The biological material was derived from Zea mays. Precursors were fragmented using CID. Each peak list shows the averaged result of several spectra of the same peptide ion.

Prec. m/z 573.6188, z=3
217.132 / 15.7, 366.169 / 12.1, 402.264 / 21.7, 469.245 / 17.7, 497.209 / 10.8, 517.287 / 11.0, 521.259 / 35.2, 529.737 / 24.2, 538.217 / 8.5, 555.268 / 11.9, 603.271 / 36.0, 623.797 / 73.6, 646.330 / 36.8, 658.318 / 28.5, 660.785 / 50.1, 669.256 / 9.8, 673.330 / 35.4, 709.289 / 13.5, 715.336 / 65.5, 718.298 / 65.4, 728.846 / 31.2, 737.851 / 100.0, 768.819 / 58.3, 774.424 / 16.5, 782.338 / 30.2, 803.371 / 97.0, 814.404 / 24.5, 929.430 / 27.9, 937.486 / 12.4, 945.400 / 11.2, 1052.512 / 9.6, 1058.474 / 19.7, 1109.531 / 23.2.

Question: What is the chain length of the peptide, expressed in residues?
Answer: It has 15 residues.

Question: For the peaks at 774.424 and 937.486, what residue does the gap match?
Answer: They sit 163.062 apart, and that matches tyrosine (Y) (residue mass 163.063).

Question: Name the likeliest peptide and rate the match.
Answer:
1) LMEVHGDYKEDVGVK 0.99

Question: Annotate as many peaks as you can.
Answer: 402.26 [y4], 517.29 [y5], 646.33 [y6], 774.42 [y7], 937.49 [y8], 469.25 [y8^2+], 1052.51 [y9], 1109.53 [y10], 555.27 [y10^2+], 623.80 [y11^2+], 673.33 [y12^2+], 737.85 [y13^2+], 803.37 [y14^2+], 782.34 [b7], 945.40 [b8], 728.85 [y13-H2O^2+], 217.13 [a2], 366.17 [internal-EVH], 497.21 [internal-MEVH]

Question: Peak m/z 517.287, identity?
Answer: The ion y5 accounts for m/z 517.287: the last 5 residues (DVGVK), charge 1+.

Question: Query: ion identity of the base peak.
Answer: m/z 737.851 is y13^2+: the last 13 residues (EVHGDYKEDVGVK), charge 2+.

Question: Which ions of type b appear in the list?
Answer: b7 and b8.

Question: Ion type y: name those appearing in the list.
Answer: y4, y5, y6, y7, y8, y9, y10, y11, y12, y13 and y14.